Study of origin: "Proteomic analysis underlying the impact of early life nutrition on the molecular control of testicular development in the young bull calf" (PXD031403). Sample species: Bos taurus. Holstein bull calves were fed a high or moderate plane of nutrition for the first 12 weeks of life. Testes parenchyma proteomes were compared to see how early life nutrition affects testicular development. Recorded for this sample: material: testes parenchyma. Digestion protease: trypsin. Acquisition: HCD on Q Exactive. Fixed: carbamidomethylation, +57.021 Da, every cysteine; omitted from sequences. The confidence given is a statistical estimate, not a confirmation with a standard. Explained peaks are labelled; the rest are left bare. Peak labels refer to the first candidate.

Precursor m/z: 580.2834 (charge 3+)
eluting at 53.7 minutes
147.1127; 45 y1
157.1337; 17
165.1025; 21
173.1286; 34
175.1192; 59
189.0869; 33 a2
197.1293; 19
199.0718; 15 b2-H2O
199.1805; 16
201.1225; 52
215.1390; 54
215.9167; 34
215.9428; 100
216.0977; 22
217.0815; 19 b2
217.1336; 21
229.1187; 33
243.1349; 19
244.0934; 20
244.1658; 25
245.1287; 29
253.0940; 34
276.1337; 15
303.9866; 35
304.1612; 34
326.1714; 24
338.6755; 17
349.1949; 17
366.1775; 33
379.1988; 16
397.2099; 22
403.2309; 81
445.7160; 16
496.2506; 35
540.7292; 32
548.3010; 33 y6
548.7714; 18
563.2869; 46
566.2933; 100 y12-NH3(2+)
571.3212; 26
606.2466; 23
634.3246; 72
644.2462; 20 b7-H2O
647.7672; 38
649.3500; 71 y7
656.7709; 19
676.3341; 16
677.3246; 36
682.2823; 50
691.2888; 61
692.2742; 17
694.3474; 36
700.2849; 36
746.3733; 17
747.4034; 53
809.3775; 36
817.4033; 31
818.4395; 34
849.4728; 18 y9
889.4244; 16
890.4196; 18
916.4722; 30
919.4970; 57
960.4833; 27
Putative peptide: DTDASTAVETVTAASATK, good, 90%
Molecular formula: C70H119N19O32; Theoretical neutral mass: 1737.8269 Da; Precursor error: +0.9 ppm; Explained intensity: 16%; Backbone bonds with an ion: 5 of 17; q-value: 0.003; Protein's organism: Bos taurus